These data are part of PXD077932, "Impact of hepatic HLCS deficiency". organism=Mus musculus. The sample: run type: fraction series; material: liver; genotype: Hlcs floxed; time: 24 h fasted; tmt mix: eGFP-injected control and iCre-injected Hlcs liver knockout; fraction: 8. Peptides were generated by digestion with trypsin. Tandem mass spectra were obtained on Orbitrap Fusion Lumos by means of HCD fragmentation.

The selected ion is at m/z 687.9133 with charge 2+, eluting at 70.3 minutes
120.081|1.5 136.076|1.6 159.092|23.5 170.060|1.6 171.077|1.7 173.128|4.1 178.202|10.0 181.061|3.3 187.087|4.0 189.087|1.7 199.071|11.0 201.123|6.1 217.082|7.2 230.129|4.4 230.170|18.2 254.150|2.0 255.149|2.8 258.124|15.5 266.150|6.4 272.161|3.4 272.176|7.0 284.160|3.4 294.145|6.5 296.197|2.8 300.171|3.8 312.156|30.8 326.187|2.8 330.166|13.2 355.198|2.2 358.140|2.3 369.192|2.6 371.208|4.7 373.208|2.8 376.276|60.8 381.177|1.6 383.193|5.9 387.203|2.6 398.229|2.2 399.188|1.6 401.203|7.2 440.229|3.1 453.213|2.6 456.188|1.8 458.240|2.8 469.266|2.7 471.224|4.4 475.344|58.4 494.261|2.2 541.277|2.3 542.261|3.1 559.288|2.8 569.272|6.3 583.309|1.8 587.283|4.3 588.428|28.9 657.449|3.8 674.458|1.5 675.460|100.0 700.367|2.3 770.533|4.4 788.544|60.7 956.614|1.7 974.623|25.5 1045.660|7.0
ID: ESLAWLSLVK[TMT6plex]
Conf.: very high, 99%
Elemental formula: C62[13C]4H108N13[15N]O17; Mass error: -0.1 ppm; Intensity explained: 87%; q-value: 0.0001; Source protein: Deoxyribose-phosphate aldolase (Dera, Q91YP3); Neutral mass: 1373.812 Da; Stretches of unproven order: E1-S2
Peaks accounted for: 159.092 is Imm-W; 173.128 is internal SL-CO; 189.087 is a2; 199.071 is b2-H2O; 201.123 is internal SL; 217.082 is b2; 230.129 is internal AW-CO; 230.170 is intact tag; 254.150 is internal SLA-H2O; 258.124 is internal AW; 272.161 is internal SLA; 272.176 is internal WL-CO; 300.171 is internal WL; 312.156 is b3-H2O; 330.166 is b3; 369.192 is internal WLS-H2O; 371.208 is internal LAW; 373.208 is a4; 376.276 is y1; 383.193 is b4-H2O; 387.203 is internal WLS; 401.203 is b4; 458.240 is internal SLAW; 475.344 is y2; 559.288 is a5; 569.272 is b5-H2O; 587.283 is b5; 588.428 is y3; 657.449 is y4-H2O; 675.460 is y4; 700.367 is b6; 770.533 is y5-H2O; 788.544 is y5; 956.614 is y6-H2O; 974.623 is y6; 1045.660 is y7